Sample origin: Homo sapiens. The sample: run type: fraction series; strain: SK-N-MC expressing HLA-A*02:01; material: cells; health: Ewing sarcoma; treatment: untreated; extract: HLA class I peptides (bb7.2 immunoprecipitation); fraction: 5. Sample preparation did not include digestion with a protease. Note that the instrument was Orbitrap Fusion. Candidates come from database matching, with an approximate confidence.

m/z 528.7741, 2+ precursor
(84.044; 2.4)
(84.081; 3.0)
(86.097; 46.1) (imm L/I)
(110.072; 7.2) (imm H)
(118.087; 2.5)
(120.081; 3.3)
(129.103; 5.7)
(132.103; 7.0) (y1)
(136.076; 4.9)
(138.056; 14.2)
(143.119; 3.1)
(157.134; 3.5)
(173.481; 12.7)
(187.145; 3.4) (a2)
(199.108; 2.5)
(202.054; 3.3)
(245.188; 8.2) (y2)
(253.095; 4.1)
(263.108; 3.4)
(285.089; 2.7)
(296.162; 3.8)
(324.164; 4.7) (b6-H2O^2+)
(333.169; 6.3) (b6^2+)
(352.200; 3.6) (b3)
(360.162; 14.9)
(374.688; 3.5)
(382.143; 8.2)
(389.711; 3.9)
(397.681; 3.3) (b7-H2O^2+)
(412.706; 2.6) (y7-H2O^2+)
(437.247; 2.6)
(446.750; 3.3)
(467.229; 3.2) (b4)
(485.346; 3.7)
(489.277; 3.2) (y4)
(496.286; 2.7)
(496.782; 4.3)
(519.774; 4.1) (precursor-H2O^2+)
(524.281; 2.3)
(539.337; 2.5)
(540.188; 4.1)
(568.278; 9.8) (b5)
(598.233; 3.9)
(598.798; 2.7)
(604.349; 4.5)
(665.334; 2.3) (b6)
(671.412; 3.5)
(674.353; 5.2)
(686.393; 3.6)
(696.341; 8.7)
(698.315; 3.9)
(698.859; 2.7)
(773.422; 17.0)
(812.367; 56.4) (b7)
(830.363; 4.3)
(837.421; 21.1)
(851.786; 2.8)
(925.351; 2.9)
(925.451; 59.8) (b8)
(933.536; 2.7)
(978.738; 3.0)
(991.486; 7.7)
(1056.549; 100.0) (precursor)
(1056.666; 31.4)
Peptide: TIHDTPM[Oxidation]LL, 0.99
PTMs: oxidation on M7
Formula: C46H77N11O15S
Precursor error: +1.4 ppm
Cleavages seen: 6 of 8
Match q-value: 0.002
Stretches of unproven order: T1-H3